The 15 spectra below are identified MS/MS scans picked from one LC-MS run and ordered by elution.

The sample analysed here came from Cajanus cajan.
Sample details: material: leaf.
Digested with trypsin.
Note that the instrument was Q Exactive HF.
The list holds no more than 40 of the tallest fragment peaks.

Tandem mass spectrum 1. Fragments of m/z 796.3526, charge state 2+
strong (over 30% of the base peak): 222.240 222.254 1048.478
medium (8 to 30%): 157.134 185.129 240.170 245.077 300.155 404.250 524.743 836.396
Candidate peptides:
  IADEDPDESTDKEK [very likely, 90%]
Modifications: none | Calculated mass: 1590.6897 Da | Source protein: Endoplasmin homolog (KK1_039948, A0A151R836)
Peak annotations: 157.134 a2, 185.129 b2, 245.077 internal DE, 300.155 b3, 404.250 y3, 524.743 y9(2+), 836.396 y7, 1048.478 y9

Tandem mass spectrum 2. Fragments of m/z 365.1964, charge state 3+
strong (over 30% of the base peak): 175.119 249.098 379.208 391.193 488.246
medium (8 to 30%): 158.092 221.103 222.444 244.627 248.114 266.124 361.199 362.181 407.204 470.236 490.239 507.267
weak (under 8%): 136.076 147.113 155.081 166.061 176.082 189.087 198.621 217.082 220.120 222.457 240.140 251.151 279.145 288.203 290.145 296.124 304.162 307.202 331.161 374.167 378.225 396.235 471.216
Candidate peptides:
  QHLQVPSER [near certain, 99%]
Modifications: none | Calculated mass: 1092.5676 Da
Peak annotations: 158.092 y1-NH3, 175.119 y1, 189.087 internal SE-CO, 217.082 internal SE, 244.627 y4(2+), 248.114 b2-H2O, 249.098 b2-NH3, 251.151 internal HL, 266.124 b2, 304.162 y2, 361.199 b3-H2O, 362.181 b3-NH3, 374.167 y3-NH3, 379.208 b3, 391.193 y3, 470.236 y4-H2O, 471.216 y4-NH3, 488.246 y4, 490.239 b4-NH3, 507.267 b4

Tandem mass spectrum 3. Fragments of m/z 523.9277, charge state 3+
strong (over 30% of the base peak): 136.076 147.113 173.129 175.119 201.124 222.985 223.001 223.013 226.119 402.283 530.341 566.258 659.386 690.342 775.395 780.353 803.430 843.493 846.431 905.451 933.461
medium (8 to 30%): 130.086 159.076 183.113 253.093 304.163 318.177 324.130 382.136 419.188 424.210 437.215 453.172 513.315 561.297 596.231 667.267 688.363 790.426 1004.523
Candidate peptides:
  LADHEVDMEQVKR [near certain, 99%]
Modifications: none | Calculated mass: 1568.7617 Da | Source protein: Receptor-like serine/threonine-protein kinase (KK1_031156, A0A151RXH3)
Peak annotations: 175.119 y1, 324.130 internal ADH, 382.136 internal DHE, 402.283 y3, 424.210 y10(3+), 437.215 b4, 453.172 internal ADHE, 513.315 y4-NH3, 530.341 y4, 566.258 b5, 659.386 y5, 780.353 b7, 790.426 y6, 905.451 y7, 1004.523 y8

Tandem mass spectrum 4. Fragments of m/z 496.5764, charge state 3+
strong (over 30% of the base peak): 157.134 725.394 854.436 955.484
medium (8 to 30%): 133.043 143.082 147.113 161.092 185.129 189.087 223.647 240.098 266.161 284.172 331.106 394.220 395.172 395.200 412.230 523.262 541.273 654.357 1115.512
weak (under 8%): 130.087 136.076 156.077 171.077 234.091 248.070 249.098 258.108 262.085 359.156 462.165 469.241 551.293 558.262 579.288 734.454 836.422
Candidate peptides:
  AITSC[+57.0215]TEAIEQHK [near certain, 99%]
Modifications: carbamidomethylation on C5 | Calculated mass: 1486.7086 Da | Source protein: Eukaryotic translation initiation factor 2 subunit alpha (KK1_002724, A0A151SNX2)
Peak annotations: 130.087 y1-NH3, 133.043 immonium C(cam), 147.113 y1, 157.134 a2, 161.092 internal TS-CO, 171.077 internal TS-H2O, 185.129 b2, 189.087 internal TS, 234.091 internal C[+57.0215]T-CO, 240.098 internal EQ-H2O, 248.070 internal SC[+57.0215], 258.108 internal EQ, 262.085 internal C[+57.0215]T, 266.161 y2-H2O, 284.172 y2, 394.220 y3-H2O, 395.200 y3-NH3, 412.230 y3, 462.165 internal C[+57.0215]TEA, 469.241 y8-H2O(2+), 523.262 y4-H2O, 541.273 y4, 558.262 y9(2+), 654.357 y5, 725.394 y6, 836.422 y7-H2O, 854.436 y7, 955.484 y8, 1115.512 y9

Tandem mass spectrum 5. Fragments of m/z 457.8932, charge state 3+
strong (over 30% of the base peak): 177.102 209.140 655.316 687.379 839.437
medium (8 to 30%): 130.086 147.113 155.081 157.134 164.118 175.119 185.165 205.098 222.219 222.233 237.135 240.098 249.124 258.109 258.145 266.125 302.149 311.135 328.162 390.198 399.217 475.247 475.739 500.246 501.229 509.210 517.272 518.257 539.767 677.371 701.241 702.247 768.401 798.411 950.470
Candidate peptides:
  AGFEQAIHQNEK [near certain, 98%]
Modifications: none | Calculated mass: 1370.6579 Da | Source protein: Proline iminopeptidase (KK1_030705, A0A151RYG6)
Peak annotations: 130.086 y1-NH3, 147.113 y1, 258.145 y2-H2O, 328.162 y5(2+), 390.198 y3, 475.247 y8-H2O(2+), 475.739 y8-NH3(2+), 500.246 y4-H2O, 501.229 y4-NH3, 509.210 internal HQNE, 518.257 y4, 655.316 y5, 768.401 y6, 839.437 y7, 950.470 y8-NH3

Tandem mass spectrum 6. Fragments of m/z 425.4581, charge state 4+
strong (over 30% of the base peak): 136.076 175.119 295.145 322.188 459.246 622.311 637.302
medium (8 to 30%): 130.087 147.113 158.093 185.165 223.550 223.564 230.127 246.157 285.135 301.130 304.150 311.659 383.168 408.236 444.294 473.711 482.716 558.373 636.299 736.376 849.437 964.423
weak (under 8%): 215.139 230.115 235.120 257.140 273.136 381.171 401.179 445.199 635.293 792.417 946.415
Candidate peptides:
  EDRPHGSAGGLYHFR [near certain, 99%]
Modifications: none | Calculated mass: 1697.8023 Da | Source protein: Mannose-1-phosphate guanyltransferase alpha-B (KK1_031367, A0A151RWS1)
Peak annotations: 136.076 immonium Y, 158.093 y1-NH3, 175.119 y1, 230.127 y3(2+), 235.120 internal PH, 257.140 internal HF-CO, 273.136 internal YH-CO, 285.135 internal HF, 301.130 internal YH, 311.659 y4(2+), 322.188 y2, 381.171 b7-H2O(2+), 383.168 b3-H2O, 401.179 b3, 445.199 b9-H2O(2+), 459.246 y3, 473.711 b10-H2O(2+), 482.716 b10(2+), 622.311 y4, 635.293 b5, 792.417 y6, 849.437 y7, 946.415 b10-H2O, 964.423 b10

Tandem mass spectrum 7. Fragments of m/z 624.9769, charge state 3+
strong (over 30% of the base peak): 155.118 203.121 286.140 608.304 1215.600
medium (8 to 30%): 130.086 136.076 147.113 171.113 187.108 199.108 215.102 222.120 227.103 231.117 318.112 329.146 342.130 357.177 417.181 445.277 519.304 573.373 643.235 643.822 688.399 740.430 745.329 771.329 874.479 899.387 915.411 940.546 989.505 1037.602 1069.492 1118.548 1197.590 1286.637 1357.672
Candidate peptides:
  VMADVAAPEDWDKGAGIK [near certain, 99%]
Modifications: none | Calculated mass: 1871.9087 Da | Source protein: ATP-dependent Clp protease proteolytic subunit (KK1_010453, A0A151TW37)
Peak annotations: 130.086 y1-NH3, 147.113 y1, 171.113 internal VA, 187.108 internal DV-CO, 199.108 internal PE-CO, 203.121 a2, 215.102 internal DV, 227.103 internal PE, 231.117 b2, 286.140 internal ADV, 318.112 internal MAD, 342.130 internal PED, 357.177 internal ADVA, 417.181 b4, 445.277 y5, 573.373 y6, 608.304 y11(2+), 643.235 internal PEDWD, 643.822 y12(2+), 688.399 y7, 771.329 internal PEDWDK, 874.479 y8, 989.505 y9, 1118.548 y10, 1197.590 y11-H2O, 1215.600 y11, 1286.637 y12, 1357.672 y13

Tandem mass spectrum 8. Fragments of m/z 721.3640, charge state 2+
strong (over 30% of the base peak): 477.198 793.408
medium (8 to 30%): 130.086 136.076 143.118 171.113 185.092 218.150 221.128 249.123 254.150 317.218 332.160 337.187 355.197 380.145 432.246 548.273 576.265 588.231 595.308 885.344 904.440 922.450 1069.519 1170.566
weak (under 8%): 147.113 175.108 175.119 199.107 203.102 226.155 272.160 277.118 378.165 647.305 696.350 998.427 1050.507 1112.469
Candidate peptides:
  GLTTFEPTYDVAK [near certain, 99%]
Modifications: none | Calculated mass: 1440.7137 Da | Source protein: Outer envelope pore protein 24, chloroplastic (KK1_004884, A0A151TZ14)
Peak annotations: 130.086 y1-NH3, 136.076 immonium Y, 143.118 a2, 147.113 y1, 171.113 b2, 175.108 internal TT-CO, 185.092 internal TT-H2O, 199.107 internal PT, 203.102 internal TT, 218.150 y2, 221.128 internal TF-CO, 249.123 internal TF, 254.150 b3-H2O, 272.160 b3, 277.118 internal FE, 317.218 y3, 355.197 b4-H2O, 378.165 internal TFE, 380.145 internal TYD, 432.246 y4, 477.198 internal PTYD, 576.265 internal PTYDV, 595.308 y5, 647.305 internal PTYDVA, 696.350 y6, 793.408 y7, 904.440 y8-H2O, 922.450 y8, 1069.519 y9, 1170.566 y10

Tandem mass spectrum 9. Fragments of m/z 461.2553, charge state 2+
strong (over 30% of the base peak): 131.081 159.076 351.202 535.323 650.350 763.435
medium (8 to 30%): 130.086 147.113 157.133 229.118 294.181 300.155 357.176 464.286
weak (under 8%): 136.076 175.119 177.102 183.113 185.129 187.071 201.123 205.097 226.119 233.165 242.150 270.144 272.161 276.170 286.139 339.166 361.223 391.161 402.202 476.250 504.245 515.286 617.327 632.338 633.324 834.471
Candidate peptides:
  SALDALGFK [near certain, 99%]
Modifications: none | Calculated mass: 920.4967 Da | Source protein: glucan endo-1,3-beta-D-glucosidase (KK1_008867, A0A151TRJ5)
Peak annotations: 130.086 y1-NH3, 131.081 a2, 147.113 y1, 157.133 internal AL-CO, 159.076 b2, 177.102 internal GF-CO, 185.129 internal AL, 187.071 internal DA, 201.123 internal LD-CO, 205.097 internal GF, 229.118 internal LD, 242.150 internal ALG, 272.161 b3, 276.170 y2-H2O, 294.181 y2, 300.155 internal ALD, 351.202 y3, 357.176 internal DALG, 464.286 y4, 535.323 y5, 632.338 y6-H2O, 633.324 y6-NH3, 650.350 y6, 763.435 y7, 834.471 y8

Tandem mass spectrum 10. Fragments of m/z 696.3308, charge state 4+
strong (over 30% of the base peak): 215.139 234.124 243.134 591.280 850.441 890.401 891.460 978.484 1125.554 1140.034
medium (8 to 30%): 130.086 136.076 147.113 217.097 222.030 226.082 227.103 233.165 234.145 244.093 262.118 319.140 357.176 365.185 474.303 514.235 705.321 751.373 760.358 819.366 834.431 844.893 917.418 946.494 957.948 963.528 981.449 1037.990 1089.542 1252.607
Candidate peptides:
  LENFGFIQFRPGGEYHANNPEMSK [near certain, 99%]
Modifications: none | Calculated mass: 2781.2969 Da | Source protein: glutamate synthase (ferredoxin) (KK1_032080, A0A151RUY7)
Peak annotations: 130.086 y1-NH3, 136.076 immonium Y, 147.113 y1, 215.139 a2, 226.082 internal EN-H2O, 227.103 internal PE, 234.124 internal NF-CO, 234.145 y2, 243.134 b2, 244.093 internal EN, 262.118 internal NF, 319.140 internal NFG, 357.176 b3, 365.185 y3, 514.235 y9(2+), 591.280 y5, 705.321 y6, 760.358 y20(3+), 819.366 y7, 890.401 y8, 917.418 y16(2+), 981.449 y17(2+), 1037.990 y18(2+), 1140.034 y20(2+)
Probable second peptide in the scan: GLLHSDQVLFSGGSTDSLVR, 3+, precursor 696.70. Ions: 474.303 y4, 751.373 b7, 834.431 y8, 850.441 b8, 963.528 b9, 978.484 y10, 1125.554 y11

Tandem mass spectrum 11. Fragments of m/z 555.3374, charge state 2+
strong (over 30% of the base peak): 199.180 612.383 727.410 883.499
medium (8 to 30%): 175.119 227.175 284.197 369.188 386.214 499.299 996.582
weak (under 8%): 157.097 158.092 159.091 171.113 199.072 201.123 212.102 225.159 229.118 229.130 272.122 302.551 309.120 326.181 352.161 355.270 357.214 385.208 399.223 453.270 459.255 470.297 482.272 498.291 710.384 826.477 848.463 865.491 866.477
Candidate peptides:
  IIGVDLLPNR [near certain, 99%]
Modifications: none | Calculated mass: 1108.6604 Da | Source protein: alcohol dehydrogenase (KK1_020941, A0A151UBN7)
Peak annotations: 157.097 internal GV, 158.092 y1-NH3, 171.113 internal IG, 175.119 y1, 199.180 a2, 201.123 internal DL-CO, 212.102 internal PN, 227.175 b2, 229.118 internal DL, 272.122 internal GVD, 284.197 b3, 369.188 y3-NH3, 385.208 internal IGVD, 386.214 y3, 470.297 a5, 482.272 y4-NH3, 498.291 b5, 499.299 y4, 612.383 y5, 710.384 y6-NH3, 727.410 y6, 826.477 y7, 865.491 y8-H2O, 866.477 y8-NH3, 883.499 y8, 996.582 y9

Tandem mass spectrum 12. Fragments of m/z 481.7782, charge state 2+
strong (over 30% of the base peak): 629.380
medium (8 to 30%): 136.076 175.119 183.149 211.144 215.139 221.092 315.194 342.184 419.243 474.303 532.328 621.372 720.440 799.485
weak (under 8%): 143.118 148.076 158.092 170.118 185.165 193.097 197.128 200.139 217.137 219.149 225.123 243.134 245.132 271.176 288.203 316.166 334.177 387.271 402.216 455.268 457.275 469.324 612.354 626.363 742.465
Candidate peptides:
  YGIPIMIR [near certain, 99%]
Modifications: none | Calculated mass: 961.5419 Da | Source protein: ACT domain-containing protein (KK1_002252, A0A151SMM2)
Peak annotations: 136.076 immonium Y, 158.092 y1-NH3, 175.119 y1, 183.149 internal IP-CO, 193.097 a2, 211.144 internal IP, 217.137 internal IM-CO, 221.092 b2, 245.132 internal IM, 271.176 y2-NH3, 288.203 y2, 315.194 y5(2+), 316.166 b3-H2O, 334.177 b3, 342.184 internal PIM, 402.216 y3-NH3, 419.243 y3, 455.268 internal IPIM, 532.328 y4, 612.354 y5-NH3, 629.380 y5, 742.465 y6, 799.485 y7

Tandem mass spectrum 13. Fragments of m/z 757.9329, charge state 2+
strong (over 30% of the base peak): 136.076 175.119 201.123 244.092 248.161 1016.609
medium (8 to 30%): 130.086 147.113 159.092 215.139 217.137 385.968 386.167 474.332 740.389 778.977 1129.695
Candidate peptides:
  AANELLDKWIITK [very likely, 90%]
Modifications: none | Calculated mass: 1513.8504 Da | Source protein: Ent-copalyl diphosphate synthase (KK1_009931, A0A151TUH3)
Peak annotations: 130.086 y1-NH3, 147.113 y1, 159.092 immonium W, 215.139 internal IT, 244.092 internal NE, 248.161 y2, 386.167 b4, 474.332 y4, 1016.609 y8, 1129.695 y9

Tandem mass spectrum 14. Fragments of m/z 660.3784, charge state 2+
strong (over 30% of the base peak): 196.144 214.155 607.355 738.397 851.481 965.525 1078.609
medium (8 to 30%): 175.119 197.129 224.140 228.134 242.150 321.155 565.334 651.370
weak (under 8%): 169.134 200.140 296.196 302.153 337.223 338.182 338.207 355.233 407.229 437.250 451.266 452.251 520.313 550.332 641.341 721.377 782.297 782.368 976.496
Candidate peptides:
  QLLNIMGIVYR [near certain, 99%]
Modifications: none | Calculated mass: 1318.7431 Da | Source protein: Alpha-1,4 glucan phosphorylase (KK1_020666, A0A151UAS4)
Peak annotations: 175.119 y1, 200.140 internal LN-CO, 214.155 a2, 224.140 b2-H2O, 228.134 internal LN, 242.150 b2, 302.153 internal IMG, 321.155 y2-NH3, 337.223 b3-H2O, 338.182 y2, 338.207 b3-NH3, 355.233 b3, 437.250 y3, 451.266 b4-H2O, 452.251 b4-NH3, 550.332 y4, 565.334 b5-NH3, 607.355 y5, 651.370 precursor-H2O(2+), 721.377 y6-NH3, 738.397 y6, 851.481 y7, 965.525 y8, 1078.609 y9

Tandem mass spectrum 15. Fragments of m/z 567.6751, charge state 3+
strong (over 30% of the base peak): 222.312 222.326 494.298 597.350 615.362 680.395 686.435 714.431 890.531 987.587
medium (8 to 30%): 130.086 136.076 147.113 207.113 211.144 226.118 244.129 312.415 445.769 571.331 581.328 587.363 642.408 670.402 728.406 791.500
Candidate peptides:
  RLPFTVPPLVFSSLK [very likely, 90%]
Modifications: none | Calculated mass: 1700.0025 Da | Source protein: Vacuolar protein sorting-associated protein 35 (KK1_012910, A0A151THW0)
Peak annotations: 130.086 y1-NH3, 147.113 y1, 211.144 internal LP, 445.769 y8(2+), 494.298 y9(2+), 581.328 y5, 587.363 a5, 597.350 b5-H2O, 615.362 b5, 680.395 y6, 686.435 a6, 714.431 b6, 890.531 y8, 987.587 y9